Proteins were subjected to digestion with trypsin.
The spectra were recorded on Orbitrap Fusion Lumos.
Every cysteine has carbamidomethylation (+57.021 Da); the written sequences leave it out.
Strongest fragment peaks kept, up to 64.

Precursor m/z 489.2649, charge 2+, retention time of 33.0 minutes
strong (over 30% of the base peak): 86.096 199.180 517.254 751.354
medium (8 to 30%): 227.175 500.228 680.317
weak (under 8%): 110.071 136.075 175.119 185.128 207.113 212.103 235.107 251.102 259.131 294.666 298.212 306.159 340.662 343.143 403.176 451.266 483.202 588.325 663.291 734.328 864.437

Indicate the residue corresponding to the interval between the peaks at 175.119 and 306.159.
Difference 131.040, in line with methionine (M) (residue mass 131.040).

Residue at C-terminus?
R, arginine.

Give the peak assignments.
y1 +R: 175.12
y2 +M: 306.16
y4 +PN: 517.25
y4 2+: 259.13
y5 +Y: 680.32
y5 2+: 340.66
y6 +A: 751.35
y7 +I: 864.44
b2 +LI: 227.18
b3 +A: 298.21
y3-NH3: 403.18
y4-NH3: 500.23
y5-NH3: 663.29
y6-NH3: 734.33
a2: 199.18
int. IA: 185.13
int. AY-CO: 207.11
int. PN: 212.10
int. AY: 235.11
int. PNM: 343.14
Imm-L/I: 86.10
Imm-Y: 136.08

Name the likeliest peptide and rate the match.
LIAYPNMR (confidence 0.99)